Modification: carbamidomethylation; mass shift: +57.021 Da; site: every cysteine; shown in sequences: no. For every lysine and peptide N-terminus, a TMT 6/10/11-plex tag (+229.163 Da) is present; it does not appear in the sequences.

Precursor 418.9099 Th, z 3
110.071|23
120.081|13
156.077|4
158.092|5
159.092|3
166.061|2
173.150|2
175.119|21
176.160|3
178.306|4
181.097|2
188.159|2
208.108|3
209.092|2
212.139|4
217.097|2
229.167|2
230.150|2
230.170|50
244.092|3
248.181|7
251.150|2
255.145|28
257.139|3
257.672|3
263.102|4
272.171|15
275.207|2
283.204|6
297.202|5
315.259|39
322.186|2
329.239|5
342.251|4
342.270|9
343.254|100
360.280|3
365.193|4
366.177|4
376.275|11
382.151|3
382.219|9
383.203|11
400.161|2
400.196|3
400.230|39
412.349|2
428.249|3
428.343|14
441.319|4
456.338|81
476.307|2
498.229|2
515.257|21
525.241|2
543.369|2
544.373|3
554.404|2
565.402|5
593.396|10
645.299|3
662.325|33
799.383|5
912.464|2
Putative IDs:
1. IIHFDQPR (prob. 99%)
Mods: only the fixed ones; Elemental formula: C55[13C]4H92N15[15N]O14; Error: -0.4 ppm; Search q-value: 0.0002; Protein: Neprilysin (Mme, Q61391); Position in protein: 216-223
Interpreted peaks:
b1 343.254
b2 456.338
whole tag 230.170
a1 315.259
y3 400.230
y5 662.325
y2-NH3 255.145
immonium H 110.071
y1 175.119
y4 515.257
y2 272.171
a2 428.343
immonium F 120.081
y3-NH3 383.203
b3 593.396
y3-H2O 382.219
a3 565.402
b3(2+) 297.202
y1-NH3 158.092
y6 799.383
internal FD 263.102
b5(2+) 428.249
internal DQ 244.092
y5-NH3 645.299
y6(2+) 400.196
internal IH 251.150
y7 912.464
internal HFD 400.161
y4-NH3 498.229

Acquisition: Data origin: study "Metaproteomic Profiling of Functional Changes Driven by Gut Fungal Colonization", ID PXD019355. Sample: Mus musculus. The proteins had been digested by trypsin. Instrument: Orbitrap Fusion Lumos, HCD.